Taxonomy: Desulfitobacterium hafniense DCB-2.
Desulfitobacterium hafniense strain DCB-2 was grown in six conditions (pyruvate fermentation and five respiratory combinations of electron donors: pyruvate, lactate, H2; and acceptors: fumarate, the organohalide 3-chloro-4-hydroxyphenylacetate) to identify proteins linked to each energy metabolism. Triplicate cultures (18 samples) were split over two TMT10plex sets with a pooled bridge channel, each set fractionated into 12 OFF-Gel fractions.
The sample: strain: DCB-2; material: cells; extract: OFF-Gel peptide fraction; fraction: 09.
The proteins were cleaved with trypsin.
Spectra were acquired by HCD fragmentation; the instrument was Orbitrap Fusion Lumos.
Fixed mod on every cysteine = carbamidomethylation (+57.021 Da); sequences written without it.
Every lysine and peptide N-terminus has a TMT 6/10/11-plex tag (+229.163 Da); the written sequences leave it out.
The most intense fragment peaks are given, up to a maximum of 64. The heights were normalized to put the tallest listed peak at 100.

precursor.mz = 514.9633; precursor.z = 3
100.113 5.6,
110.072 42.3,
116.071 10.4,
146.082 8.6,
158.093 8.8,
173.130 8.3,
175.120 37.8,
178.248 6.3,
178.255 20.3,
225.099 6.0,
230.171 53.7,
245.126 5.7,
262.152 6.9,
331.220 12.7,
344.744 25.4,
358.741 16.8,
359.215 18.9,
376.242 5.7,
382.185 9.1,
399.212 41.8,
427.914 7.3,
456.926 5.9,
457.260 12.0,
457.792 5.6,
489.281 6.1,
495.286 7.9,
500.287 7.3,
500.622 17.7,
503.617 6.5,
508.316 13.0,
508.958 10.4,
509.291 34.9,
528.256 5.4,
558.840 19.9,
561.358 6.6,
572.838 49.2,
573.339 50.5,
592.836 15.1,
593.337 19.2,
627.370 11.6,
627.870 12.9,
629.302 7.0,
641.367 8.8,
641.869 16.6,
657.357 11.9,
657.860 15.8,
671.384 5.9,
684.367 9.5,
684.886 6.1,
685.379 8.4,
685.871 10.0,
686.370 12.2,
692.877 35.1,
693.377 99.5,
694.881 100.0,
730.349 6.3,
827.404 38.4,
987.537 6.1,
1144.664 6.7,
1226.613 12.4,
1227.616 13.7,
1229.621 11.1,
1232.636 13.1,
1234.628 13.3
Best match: EKPTTEHSR (prob. 99%)
Formula: C60[13C]8H113N17[15N]2O21; Theoretical neutral mass: 1541.8567 Da; Mass error: +7.3 ppm; From protein: CheW protein (Dhaf_1611, B8FPD4); Residues: 63-71; Organism: Desulfitobacterium hafniense; Neutral mass: 1541.868 Da; Stretches of unproven order: none
Peak identities:
100.113 5.6 = ?,
110.072 42.3 = imm. H,
116.071 10.4 = ?,
146.082 8.6 = ?,
158.093 8.8 = y1-NH3,
173.130 8.3 = ?,
175.120 37.8 = y1,
178.248 6.3 = ?,
178.255 20.3 = ?,
225.099 6.0 = ?,
230.171 53.7 = whole tag,
245.126 5.7 = y2-NH3,
262.152 6.9 = y2,
331.220 12.7 = a1,
344.744 25.4 = ?,
358.741 16.8 = b2++,
359.215 18.9 = b1,
376.242 5.7 = ?,
382.185 9.1 = y3-NH3,
399.212 41.8 = y3,
427.914 7.3 = ?,
456.926 5.9 = ?,
457.260 12.0 = ?,
457.792 5.6 = b4++,
489.281 6.1 = ?,
495.286 7.9 = ?,
500.287 7.3 = ?,
500.622 17.7 = ?,
503.617 6.5 = ?,
508.316 13.0 = b5++,
508.958 10.4 = precursor-H2O+++,
509.291 34.9 = precursor-NH3+++,
528.256 5.4 = y4,
558.840 19.9 = ?,
561.358 6.6 = ?,
572.838 49.2 = b6++,
573.339 50.5 = b6++ M+1,
592.836 15.1 = y8++,
593.337 19.2 = y8++ M+1,
627.370 11.6 = ?,
627.870 12.9 = ?,
629.302 7.0 = y5,
641.367 8.8 = b7++,
641.869 16.6 = ?,
657.357 11.9 = ?,
657.860 15.8 = ?,
671.384 5.9 = ?,
684.367 9.5 = ?,
684.886 6.1 = b8++,
685.379 8.4 = ?,
685.871 10.0 = ?,
686.370 12.2 = ?,
692.877 35.1 = ?,
693.377 99.5 = ?,
694.881 100.0 = ?,
730.349 6.3 = y6,
827.404 38.4 = y7,
987.537 6.1 = ?,
1144.664 6.7 = b6,
1226.613 12.4 = ?,
1227.616 13.7 = ?,
1229.621 11.1 = ?,
1232.636 13.1 = ?,
1234.628 13.3 = ?